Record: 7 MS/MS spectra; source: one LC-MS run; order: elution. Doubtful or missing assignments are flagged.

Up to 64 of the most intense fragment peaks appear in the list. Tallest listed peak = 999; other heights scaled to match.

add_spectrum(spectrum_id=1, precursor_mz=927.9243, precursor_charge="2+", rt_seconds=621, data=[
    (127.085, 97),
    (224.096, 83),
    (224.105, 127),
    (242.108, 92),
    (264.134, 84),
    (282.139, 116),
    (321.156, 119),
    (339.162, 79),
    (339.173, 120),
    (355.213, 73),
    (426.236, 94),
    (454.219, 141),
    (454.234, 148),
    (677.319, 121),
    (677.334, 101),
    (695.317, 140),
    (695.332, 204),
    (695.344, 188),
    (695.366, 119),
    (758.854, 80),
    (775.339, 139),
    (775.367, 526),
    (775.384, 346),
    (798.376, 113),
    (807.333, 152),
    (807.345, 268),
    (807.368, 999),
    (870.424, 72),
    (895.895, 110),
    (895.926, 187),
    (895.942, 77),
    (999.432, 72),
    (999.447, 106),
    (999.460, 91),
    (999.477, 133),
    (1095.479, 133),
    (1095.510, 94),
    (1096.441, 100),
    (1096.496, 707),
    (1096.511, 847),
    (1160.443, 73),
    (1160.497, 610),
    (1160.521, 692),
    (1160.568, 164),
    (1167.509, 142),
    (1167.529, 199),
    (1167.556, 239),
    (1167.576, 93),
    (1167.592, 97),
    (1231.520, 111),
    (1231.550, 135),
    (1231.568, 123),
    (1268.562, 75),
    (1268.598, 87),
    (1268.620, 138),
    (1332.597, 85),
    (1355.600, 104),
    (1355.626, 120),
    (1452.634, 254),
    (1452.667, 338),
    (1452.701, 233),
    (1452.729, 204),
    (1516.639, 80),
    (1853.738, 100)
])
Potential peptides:
1) GPSPPSTAPGGSGAGEERM(+15.99)P (60%)
2) GPSPPSTAP(+15.99)GGSGAGEERMP (25%)
Fragment ions for the first candidate: 127.085 (a2); 224.105 (b3-H2O); 242.108 (b3); 321.156 (b4-H2O); 339.162 (b4); 355.213 (y3-CH4SO); 454.234 (PPSTA internal); 677.319 (y5); 695.332 (b8); 758.854 (y16++); 775.367 (y17-CH4SO++); 798.376 (y17-H2O++); 807.368 (y17++); 895.926 (precursor-CH4SO++); 999.447 (y11-CH4SO); 1096.496 (y12-CH4SO); 1160.497 (y12); 1160.521 (b15-H2O); 1167.529 (y13-CH4SO); 1231.550 (y13); 1268.598 (y14-CH4SO); 1332.597 (y14); 1355.626 (y15-CH4SO); 1452.667 (y16-CH4SO); 1516.639 (y16)

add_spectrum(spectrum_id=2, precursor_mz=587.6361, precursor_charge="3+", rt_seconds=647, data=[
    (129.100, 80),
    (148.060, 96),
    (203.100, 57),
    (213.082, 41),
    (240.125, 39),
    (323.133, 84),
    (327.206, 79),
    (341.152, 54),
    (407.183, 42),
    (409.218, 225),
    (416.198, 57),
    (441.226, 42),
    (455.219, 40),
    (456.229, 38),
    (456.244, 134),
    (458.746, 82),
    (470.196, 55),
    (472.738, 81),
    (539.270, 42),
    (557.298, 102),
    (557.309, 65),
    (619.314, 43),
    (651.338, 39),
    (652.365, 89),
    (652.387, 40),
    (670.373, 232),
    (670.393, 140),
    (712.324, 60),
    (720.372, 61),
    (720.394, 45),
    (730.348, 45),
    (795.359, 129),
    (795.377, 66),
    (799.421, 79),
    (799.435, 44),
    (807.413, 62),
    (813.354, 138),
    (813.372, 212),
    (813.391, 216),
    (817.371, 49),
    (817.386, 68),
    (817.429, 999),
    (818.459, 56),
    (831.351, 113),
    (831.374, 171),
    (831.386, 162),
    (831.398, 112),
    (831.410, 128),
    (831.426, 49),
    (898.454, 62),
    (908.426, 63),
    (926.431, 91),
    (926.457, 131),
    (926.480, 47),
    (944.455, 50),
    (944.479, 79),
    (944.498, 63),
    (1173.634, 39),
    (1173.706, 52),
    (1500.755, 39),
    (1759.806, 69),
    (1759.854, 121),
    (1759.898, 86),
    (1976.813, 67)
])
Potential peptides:
1) ETQEKNTLPTKETIE (99%)
Fragment ions: 148.060 (y1); 203.100 (a2); 213.082 (b2-H2O); 327.206 (PTK internal); 341.152 (b3-H2O); 407.183 (b7-H2O++); 409.218 (y7++); 416.198 (b7++); 456.244 (PTKE internal); 470.196 (b4-H2O); 472.738 (b8++); 557.298 (PTKET internal); 619.314 (y5); 670.373 (PTKETI internal); 712.324 (b6-H2O); 720.372 (y6); 730.348 (b6); 799.421 (y7-H2O); 807.413 (b14++); 813.372 (b7-H2O); 817.429 (y7); 831.386 (b7); 926.457 (b8-H2O); 944.479 (b8); 1500.755 (b13)

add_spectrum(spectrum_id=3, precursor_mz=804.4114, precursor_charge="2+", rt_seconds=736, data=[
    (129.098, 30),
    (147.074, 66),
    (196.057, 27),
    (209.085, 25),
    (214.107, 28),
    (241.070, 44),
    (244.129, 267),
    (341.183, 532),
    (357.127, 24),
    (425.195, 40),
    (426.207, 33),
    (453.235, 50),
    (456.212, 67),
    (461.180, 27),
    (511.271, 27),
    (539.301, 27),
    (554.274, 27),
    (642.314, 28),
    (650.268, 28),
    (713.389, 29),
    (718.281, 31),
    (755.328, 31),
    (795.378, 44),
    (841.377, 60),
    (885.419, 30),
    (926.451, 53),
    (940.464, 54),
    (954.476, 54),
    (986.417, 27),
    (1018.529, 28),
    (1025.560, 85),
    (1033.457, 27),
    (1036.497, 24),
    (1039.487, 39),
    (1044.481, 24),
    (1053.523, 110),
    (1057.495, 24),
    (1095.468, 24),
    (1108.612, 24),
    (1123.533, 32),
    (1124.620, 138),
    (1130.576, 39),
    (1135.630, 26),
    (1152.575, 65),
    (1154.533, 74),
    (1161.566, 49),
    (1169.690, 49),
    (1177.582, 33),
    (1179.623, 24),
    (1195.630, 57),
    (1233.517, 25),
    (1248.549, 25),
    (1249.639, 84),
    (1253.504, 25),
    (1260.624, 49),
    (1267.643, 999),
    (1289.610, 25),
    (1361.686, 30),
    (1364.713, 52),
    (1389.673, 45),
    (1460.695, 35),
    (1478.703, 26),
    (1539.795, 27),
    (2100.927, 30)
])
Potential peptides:
1) IPGDRESQAVVDPPQ (95%)
Fragment ions: 147.074 (y1); 244.129 (y2); 341.183 (y3); 426.207 (PGDR internal); 456.212 (y4); 539.301 (b5); 795.378 (precursor-H2O++); 940.464 (y9); 954.476 (b9); 1036.497 (b10-NH3); 1053.523 (b10); 1124.620 (a11); 1152.575 (b11); 1249.639 (b12-H2O); 1267.643 (b12); 1364.713 (b13)

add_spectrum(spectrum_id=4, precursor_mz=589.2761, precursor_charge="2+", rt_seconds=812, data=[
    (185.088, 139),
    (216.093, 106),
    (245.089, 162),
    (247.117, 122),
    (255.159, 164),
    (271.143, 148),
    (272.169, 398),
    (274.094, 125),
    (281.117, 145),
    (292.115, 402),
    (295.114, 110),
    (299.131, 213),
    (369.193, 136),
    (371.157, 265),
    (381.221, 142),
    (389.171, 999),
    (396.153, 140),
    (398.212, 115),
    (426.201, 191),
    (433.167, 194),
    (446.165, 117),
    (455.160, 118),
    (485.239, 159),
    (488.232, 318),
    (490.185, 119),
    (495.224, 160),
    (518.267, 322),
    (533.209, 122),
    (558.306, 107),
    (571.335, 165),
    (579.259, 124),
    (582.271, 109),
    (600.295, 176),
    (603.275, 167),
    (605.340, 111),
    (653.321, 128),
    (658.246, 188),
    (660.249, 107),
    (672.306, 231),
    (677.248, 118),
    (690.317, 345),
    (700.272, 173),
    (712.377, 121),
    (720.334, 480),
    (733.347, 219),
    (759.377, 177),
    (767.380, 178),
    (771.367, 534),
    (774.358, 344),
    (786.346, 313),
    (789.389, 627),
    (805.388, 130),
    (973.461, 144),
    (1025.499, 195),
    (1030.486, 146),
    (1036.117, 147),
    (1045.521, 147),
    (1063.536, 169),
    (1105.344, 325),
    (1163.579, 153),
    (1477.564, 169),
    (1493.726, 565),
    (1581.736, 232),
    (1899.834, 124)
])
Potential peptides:
1) IYDPGGSVPSGE (99%)
Fragment ions: 274.094 (y3-H2O); 292.115 (y3); 299.131 (PGGS internal); 371.157 (y4-H2O); 389.171 (y4); 433.167 (YDPG internal); 488.232 (y5); 603.275 (b6); 672.306 (b7-H2O); 690.317 (b7); 771.367 (b8-H2O); 786.346 (y9); 789.389 (b8); 973.461 (b10); 1030.486 (b11)

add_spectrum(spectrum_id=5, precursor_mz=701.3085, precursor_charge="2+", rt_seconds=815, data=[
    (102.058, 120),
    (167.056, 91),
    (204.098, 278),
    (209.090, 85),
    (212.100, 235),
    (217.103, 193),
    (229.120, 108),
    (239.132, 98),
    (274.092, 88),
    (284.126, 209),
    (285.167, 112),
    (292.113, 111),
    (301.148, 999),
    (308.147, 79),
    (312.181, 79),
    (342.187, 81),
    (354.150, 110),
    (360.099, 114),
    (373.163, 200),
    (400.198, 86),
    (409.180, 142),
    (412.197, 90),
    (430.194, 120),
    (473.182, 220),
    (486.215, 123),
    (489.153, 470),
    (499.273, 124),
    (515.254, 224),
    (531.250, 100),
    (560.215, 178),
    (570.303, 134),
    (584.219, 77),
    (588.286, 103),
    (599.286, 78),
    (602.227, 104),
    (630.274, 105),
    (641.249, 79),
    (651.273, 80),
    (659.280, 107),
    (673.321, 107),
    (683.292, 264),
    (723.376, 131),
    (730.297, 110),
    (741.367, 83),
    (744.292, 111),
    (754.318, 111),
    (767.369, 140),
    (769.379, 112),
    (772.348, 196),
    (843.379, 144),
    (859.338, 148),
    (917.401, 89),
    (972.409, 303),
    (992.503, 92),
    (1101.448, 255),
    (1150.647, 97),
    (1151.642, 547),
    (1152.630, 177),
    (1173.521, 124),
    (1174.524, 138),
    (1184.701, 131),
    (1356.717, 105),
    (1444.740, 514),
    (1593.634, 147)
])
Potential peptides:
1) IDEDEVAAEEPNA (99%)
Fragment ions: 102.058 (immonium E); 204.098 (y2); 229.120 (b2); 284.126 (y3-NH3); 301.148 (y3); 360.099 (DED internal); 412.197 (y4-H2O); 430.194 (y4); 473.182 (b4); 489.153 (DEDE internal); 584.219 (b5-H2O); 602.227 (b5); 630.274 (y6); 683.292 (b6-H2O); 754.318 (b7-H2O); 772.348 (b7); 843.379 (b8); 972.409 (b9); 1101.448 (b10); 1173.521 (y11); 1174.524 (y11 iso1)

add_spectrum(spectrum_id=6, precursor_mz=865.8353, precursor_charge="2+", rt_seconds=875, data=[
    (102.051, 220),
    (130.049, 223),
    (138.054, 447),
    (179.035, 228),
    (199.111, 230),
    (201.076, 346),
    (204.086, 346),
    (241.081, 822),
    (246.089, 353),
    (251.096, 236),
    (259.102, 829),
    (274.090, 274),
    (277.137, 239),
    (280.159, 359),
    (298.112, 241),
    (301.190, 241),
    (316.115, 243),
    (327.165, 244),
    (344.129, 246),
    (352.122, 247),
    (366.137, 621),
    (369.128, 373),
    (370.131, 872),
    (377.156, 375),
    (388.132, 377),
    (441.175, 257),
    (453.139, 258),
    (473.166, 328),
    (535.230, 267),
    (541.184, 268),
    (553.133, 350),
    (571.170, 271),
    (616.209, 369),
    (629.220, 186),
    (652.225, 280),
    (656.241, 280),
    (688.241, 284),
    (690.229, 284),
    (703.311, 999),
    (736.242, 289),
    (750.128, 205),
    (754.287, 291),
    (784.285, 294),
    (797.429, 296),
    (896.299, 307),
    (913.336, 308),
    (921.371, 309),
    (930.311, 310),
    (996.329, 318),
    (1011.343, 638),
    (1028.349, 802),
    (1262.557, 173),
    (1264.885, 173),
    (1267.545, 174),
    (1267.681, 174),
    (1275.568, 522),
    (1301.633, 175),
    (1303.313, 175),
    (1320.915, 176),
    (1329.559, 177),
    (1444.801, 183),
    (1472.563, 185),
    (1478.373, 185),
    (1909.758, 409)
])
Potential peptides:
1) (-17.03)-QEEADNNEDPSIEEE (90%)
Fragment ions: 130.049 (y1-H2O); 241.081 (b2); 259.102 (y2-H2O); 298.112 (EAD-H2O internal); 316.115 (EAD internal); 344.129 (DNN internal); 352.122 (b3-H2O); 370.131 (b3); 388.132 (y3-H2O); 441.175 (b4); 473.166 (DNNE internal); 652.225 (b6-H2O); 703.311 (y6); 784.285 (b7); 896.299 (b8-NH3); 913.336 (b8); 1011.343 (b9-NH3); 1028.349 (b9); 1472.563 (y13-H2O)

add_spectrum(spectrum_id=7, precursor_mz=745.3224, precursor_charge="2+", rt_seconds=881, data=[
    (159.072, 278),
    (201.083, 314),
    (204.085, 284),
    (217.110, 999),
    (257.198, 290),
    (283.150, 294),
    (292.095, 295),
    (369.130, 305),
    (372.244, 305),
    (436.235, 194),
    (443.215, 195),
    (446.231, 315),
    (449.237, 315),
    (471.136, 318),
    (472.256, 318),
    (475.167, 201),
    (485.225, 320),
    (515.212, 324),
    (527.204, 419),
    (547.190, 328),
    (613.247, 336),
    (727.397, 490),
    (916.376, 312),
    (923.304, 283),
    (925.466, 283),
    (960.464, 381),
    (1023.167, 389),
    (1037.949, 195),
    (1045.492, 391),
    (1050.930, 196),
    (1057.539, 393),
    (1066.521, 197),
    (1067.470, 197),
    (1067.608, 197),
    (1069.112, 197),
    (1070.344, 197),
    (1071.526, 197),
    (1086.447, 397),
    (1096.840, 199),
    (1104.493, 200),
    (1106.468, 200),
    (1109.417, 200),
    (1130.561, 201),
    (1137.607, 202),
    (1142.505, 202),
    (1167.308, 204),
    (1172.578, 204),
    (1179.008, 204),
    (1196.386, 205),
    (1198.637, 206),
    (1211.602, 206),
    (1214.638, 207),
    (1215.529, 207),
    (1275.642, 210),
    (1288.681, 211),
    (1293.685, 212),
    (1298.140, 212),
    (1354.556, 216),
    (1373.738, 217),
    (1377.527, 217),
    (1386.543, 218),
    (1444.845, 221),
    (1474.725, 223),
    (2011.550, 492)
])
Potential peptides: unidentified

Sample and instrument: Organism(s): Homo sapiens. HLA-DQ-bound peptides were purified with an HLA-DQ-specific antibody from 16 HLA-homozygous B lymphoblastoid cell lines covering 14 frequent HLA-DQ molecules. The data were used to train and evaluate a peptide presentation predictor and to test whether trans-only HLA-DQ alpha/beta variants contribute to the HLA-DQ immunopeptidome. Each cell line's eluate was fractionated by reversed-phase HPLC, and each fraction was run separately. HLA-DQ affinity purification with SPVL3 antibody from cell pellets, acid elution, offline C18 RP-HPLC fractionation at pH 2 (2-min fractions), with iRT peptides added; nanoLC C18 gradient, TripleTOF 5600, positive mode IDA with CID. Sample conditions: run type: fraction series; strain: IHW09031; material: HLA-homozygous B lymphoblastoid cells; medium: RPMI with 15% fetal bovine serum and sodium pyruvate; extract: HLA-DQ-bound peptides (SPVL3 antibody affinity eluate); fraction: RP-HPLC fraction 17. Digestion protocol: none (no protease). Source instrument: TripleTOF 5600.